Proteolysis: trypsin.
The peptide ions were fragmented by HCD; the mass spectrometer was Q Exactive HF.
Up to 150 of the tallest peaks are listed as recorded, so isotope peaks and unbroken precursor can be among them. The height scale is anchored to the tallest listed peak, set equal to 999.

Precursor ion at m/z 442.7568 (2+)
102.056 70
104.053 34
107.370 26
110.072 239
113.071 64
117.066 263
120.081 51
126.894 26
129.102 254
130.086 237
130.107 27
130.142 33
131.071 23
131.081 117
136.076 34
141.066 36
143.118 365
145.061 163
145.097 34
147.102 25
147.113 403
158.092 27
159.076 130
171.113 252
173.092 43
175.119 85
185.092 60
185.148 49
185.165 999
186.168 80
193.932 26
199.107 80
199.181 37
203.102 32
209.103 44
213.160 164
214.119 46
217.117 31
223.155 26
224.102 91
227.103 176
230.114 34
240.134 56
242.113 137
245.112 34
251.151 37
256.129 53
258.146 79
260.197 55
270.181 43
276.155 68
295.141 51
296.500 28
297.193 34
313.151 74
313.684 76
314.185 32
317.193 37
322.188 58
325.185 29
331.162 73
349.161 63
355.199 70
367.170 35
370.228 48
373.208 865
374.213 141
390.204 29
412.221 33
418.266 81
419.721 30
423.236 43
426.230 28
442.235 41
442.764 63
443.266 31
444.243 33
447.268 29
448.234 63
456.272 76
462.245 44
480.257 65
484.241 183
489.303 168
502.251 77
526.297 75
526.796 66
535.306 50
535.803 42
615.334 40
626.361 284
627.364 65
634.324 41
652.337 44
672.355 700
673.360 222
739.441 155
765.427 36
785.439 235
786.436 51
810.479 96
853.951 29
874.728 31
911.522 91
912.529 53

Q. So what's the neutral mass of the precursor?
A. In daltons, 883.499, from (m/z − 1.00728) × 2.

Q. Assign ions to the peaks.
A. 185.165 a2, 373.208 y3, 672.355 y6, 147.113 y1, 143.118 int LG-CO, 129.102 y1-H2O, 171.113 int LG, 130.086 y1-NH3, 785.439 y7, 673.360 y6 isotope, 484.241 y4-H2O, 227.103 int EP, 213.160 b2, 374.213 y3 isotope, 186.168 a2 isotope, 199.107 int EP-CO, 258.146 y2-H2O, 502.251 y4, 102.056 E immonium, 355.199 y3-H2O, 276.155 y2, 786.436 y7 isotope, 270.181 b3, 615.334 y5, 130.107 y1-H2O isotope

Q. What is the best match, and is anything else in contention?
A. VLGIEPEK
Probability correct: 99%
Further peaks fit a co-eluting peptide: SGLGTTAIHAGTLK, 3+, precursor 442.92. Ions: 145.061 b2, 260.197 y2, 418.266 y4, 489.303 y5, 626.361 y6, 739.441 y7, 810.479 y8